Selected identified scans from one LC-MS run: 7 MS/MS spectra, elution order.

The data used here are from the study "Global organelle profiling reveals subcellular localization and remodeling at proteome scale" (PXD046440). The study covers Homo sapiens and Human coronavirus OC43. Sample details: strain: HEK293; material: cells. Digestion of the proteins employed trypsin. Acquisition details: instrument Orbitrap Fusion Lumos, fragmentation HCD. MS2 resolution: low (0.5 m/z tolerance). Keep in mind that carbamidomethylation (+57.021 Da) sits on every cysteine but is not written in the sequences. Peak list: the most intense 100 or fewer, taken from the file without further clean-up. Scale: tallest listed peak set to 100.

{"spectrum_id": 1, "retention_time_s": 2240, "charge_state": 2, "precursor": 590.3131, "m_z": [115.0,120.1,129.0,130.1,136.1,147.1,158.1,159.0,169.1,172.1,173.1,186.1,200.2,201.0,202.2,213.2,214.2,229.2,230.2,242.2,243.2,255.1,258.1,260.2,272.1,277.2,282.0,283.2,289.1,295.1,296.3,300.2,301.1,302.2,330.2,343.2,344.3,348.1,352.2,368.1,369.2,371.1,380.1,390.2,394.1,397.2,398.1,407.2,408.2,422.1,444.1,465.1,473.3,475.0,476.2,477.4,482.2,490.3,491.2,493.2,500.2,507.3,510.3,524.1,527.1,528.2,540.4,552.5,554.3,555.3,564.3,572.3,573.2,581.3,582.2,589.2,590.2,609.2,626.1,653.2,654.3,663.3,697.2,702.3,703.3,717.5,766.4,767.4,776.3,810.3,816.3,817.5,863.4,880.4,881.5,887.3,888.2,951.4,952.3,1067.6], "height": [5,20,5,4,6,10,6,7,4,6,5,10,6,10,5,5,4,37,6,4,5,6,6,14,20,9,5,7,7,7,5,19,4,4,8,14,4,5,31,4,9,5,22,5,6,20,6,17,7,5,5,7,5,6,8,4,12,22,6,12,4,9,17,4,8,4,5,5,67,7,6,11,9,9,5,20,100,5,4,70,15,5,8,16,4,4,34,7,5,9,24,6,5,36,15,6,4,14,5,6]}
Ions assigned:
147.1: y1 +K
260.2: y2 +L
407.2: y3 +M[+15.9949]
554.3: y4 +F
653.2: y5 +V
766.4: y6 +L
880.4: y7 +N
951.4: y8 +A
476.2: y8++
115.0: b2 +GG
229.2: b3 +N
300.2: b4 +A
527.1: b6 +NL
626.1: b7 +V
129.0: y1-H2O
242.2: y2-H2O
243.2: y2-NH3
390.2: y3-NH3
863.4: y7-NH3
282.0: b4-H2O
283.2: b4-NH3
397.2: b5-NH3
510.3: b6-NH3
609.2: b7-NH3
201.0: a3
272.1: a4
581.3: precursor-H2O++
120.1: imm(F)
398.1: b5-NH3 isotope
555.3: y4 isotope
654.3: y5 isotope
767.4: y6 isotope
881.5: y7 isotope
952.3: y8 isotope
Best candidate: GGNANLVFM[+15.9949]LK, 99%

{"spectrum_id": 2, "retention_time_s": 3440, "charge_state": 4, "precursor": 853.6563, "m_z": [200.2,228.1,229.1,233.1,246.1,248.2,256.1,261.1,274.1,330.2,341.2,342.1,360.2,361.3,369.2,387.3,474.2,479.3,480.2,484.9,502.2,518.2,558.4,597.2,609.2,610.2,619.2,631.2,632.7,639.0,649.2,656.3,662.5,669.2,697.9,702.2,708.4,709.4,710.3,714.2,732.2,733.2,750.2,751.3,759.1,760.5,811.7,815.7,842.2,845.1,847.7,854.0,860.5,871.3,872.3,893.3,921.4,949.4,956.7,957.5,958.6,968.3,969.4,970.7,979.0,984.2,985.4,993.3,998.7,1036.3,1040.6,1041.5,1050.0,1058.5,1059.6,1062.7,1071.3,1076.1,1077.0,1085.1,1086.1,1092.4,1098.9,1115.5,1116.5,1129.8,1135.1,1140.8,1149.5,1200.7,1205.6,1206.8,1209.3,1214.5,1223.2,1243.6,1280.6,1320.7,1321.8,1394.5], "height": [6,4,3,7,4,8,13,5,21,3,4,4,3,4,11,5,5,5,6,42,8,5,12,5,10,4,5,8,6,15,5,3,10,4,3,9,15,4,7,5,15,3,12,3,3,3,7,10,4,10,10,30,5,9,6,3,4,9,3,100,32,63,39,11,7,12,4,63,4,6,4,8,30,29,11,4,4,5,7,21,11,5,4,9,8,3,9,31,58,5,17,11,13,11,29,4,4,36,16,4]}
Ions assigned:
480.2: y4
609.2: y5 +E
708.4: y6 +V
871.3: y7 +Y
968.3: y8 +P
484.9: y8++
1115.5: y9 +F
558.4: y9++
1243.6: y10 +Q
750.2: y13++ +AIA
957.5: b16++
639.0: b16+++
993.3: b17++ +A
662.5: b17+++
1050.0: b18++ +I
1085.1: b19++ +A
1149.5: b20++ +Q
815.7: b21+++ +F
984.2: b17-H2O++
1214.5: a11 or b21-NH3++
610.2: y5 isotope
709.4: y6 isotope
872.3: y7 isotope
969.4: y8 isotope
1116.5: y9 isotope
Best candidate: QEDDRDGLLAEREQEEAIAQFPYVEFTGR, 90%

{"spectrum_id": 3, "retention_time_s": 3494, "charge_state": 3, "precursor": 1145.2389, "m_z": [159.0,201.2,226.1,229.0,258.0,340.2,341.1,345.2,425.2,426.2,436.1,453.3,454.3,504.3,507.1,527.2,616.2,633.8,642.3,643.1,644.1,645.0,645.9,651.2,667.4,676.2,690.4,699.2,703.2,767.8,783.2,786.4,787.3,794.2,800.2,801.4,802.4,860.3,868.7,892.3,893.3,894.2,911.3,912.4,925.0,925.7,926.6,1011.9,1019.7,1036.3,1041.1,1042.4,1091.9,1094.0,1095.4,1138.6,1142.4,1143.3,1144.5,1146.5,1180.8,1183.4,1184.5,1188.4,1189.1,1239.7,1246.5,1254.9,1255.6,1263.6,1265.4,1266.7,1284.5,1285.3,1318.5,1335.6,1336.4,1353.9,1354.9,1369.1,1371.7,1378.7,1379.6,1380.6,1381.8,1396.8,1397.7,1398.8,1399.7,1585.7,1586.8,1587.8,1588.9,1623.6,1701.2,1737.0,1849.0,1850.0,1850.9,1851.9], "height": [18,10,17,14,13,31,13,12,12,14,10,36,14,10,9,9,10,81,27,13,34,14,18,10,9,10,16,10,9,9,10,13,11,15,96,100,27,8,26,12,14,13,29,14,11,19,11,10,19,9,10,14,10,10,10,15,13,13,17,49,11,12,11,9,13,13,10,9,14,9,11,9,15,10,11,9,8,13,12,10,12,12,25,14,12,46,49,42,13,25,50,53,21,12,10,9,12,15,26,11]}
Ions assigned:
703.2: y7
800.2: y8 +P
1142.4: y11 +TLQ
1585.7: y15
1019.7: y19++
436.1: b4
507.1: b5 +A
644.1: b6 +H
642.3: b11++
1396.8: b12 +I
868.7: b15++ +PQN
1849.0: b16 +L
925.0: b16++
783.2: y8-NH3
1379.6: b12-NH3
1255.6: a11
911.3: y9-NH3 or b24+++
645.0: b6 isotope
1380.6: b12-NH3 isotope
1397.7: b12 isotope
1850.0: b16 isotope
Best candidate: LGQHAHPFFFTIPQNLPCSVTLQPGPEDTGK, 90%

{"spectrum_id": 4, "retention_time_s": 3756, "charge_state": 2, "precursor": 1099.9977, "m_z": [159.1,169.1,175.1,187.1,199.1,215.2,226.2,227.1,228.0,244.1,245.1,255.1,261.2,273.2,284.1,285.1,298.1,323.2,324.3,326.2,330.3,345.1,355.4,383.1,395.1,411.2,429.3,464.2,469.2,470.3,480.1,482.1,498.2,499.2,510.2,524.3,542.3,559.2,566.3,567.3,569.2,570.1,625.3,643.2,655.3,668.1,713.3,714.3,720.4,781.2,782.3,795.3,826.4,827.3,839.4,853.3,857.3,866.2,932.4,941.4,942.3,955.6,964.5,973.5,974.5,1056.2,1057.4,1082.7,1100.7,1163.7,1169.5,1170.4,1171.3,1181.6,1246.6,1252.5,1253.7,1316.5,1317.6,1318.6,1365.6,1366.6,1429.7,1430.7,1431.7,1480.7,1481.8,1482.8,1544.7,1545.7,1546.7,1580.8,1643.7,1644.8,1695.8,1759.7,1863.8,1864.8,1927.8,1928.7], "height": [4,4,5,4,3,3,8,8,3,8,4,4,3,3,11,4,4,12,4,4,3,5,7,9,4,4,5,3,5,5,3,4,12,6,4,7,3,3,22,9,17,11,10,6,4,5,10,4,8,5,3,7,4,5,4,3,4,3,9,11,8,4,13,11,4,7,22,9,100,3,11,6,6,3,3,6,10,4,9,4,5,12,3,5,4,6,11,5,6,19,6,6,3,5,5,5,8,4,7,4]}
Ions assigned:
175.1: y1 +R
482.1: y3 +CF
569.2: y4 +S
668.1: y5 +V
781.2: y6 +L
941.4: y7 +C
1056.2: y8 +D
1169.5: y9 +I
1316.5: y10 +M[+15.9949]
1429.7: y11 +L
1544.7: y12 +D
1643.7: y13 +V
273.2: b3 +GSQ
655.3: b7
464.2: y3-H2O
255.1: b3-H2O
866.2: b9-NH3
782.3: y6 isotope
942.3: y7 isotope
1170.4: y9 isotope
Best candidate: GSQPADVDLM[+15.9949]IDCLVSCFR, 90%

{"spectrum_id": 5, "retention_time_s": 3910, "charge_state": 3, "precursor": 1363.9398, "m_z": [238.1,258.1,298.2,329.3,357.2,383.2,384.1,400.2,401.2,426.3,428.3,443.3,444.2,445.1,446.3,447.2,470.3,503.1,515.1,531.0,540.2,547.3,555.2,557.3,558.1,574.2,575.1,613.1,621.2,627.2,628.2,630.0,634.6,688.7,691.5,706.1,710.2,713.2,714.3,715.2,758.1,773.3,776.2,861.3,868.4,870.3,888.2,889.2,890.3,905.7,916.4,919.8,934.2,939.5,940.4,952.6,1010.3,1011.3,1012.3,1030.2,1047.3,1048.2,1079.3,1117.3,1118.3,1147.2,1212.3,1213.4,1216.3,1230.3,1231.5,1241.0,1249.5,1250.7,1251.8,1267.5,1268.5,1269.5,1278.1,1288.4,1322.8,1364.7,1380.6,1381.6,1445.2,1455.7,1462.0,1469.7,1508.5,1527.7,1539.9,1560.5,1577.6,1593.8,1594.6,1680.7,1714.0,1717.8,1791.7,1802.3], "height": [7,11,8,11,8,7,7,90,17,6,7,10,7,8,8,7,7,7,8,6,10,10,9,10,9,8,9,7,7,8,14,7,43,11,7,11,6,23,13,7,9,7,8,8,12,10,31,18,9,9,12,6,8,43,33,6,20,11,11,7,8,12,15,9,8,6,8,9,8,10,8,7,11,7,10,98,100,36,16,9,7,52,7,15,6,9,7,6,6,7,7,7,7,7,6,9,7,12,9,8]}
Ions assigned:
400.2: y3 +PQR
515.1: y4 +D
258.1: y4++
713.2: y6 +PT
939.5: y8 +PE
470.3: y8++
1010.3: y9 +A
1267.5: y11 +PC
634.6: y11++
1380.6: y12 +L
1527.7: y13 +F
575.1: b5
706.1: b6 +M
916.4: b8 +PL
1047.3: b9 +M
1593.8: b14
383.2: y3-NH3
445.1: b4-NH3
557.3: b5-H2O
1249.5: y11-H2O or y23++
401.2: y3 isotope
714.3: y6 isotope
1011.3: y9 isotope
1594.6: b14 isotope
Best candidate: QMDSLMPLMMTAQDPSSAPETDGQFLPCAPEPTDPQR, 90%

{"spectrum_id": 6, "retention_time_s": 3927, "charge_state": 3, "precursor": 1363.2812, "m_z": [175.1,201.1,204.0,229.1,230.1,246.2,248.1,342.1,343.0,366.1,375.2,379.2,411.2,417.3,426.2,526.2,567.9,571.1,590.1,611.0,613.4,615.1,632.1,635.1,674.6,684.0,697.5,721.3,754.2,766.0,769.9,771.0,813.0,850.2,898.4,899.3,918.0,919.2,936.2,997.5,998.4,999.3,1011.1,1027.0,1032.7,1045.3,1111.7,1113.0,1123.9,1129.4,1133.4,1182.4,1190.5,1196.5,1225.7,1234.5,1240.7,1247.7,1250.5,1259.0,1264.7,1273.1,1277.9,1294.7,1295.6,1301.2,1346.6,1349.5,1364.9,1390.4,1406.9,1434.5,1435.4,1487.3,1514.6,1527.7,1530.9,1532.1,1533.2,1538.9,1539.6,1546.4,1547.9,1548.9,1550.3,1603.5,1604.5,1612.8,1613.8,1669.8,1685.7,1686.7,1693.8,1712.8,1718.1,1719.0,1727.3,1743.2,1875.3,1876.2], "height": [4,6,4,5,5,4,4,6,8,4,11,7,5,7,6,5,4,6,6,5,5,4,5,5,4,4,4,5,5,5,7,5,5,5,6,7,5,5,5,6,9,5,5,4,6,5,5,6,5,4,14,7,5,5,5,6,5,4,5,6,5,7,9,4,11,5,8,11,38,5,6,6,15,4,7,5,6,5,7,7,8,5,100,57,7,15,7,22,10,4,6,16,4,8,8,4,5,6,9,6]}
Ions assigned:
175.1: y1 +R
246.2: y2 +A
375.2: y3 +E
898.4: y8
997.5: y9 +V
1294.7: y12 +LAL
1530.9: y14 +HV
342.1: b3 +EVI
1546.4: b28++
411.2: b4-H2O
201.1: a2
1532.1: y14 isotope
Best candidate: EVISCMFEPEGNACSLTDSTAEEHVLALVEHAADEAR, 90%

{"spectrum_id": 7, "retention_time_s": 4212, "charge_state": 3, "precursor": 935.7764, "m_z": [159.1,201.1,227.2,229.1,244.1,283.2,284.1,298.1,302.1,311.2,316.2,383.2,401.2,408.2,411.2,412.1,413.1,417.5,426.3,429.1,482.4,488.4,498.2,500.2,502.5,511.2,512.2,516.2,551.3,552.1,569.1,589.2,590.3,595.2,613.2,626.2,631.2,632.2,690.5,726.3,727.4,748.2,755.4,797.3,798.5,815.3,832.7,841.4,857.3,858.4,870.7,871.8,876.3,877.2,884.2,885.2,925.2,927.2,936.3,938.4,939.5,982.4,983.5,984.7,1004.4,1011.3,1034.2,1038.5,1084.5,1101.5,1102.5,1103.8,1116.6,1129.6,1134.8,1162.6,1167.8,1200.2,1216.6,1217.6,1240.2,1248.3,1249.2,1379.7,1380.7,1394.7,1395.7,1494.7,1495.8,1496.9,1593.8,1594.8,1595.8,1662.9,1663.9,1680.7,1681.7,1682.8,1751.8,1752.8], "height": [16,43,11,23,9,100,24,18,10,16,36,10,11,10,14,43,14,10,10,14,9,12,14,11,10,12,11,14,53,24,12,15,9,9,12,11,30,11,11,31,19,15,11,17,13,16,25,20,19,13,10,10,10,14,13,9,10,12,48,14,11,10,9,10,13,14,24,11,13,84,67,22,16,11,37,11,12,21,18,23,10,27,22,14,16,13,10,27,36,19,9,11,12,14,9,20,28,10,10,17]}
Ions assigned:
589.2: y5
726.3: y6 +H
857.3: y7 +M
1004.4: y8 +F
1101.5: y9 +P
551.3: y9++
1216.6: y10 +D
1379.7: y11 +Y
690.5: y11++
1494.7: y12 +D
748.2: y12++
1593.8: y13 +V
797.3: y13++
1680.7: y14 +S
841.4: y14++
1751.8: y15 +A
876.3: y15++
1034.2: y18++ +SDL
1248.3: y22++
311.2: b2 +YF
408.2: b3 +P
626.2: b5 +MS
1084.5: y9-NH3
283.2: a2
727.4: y6 isotope
858.4: y7 isotope
1102.5: y9 isotope
1594.8: y13 isotope
Best candidate: YFPMSLSDLASVDYDPFMHLESLK, 99%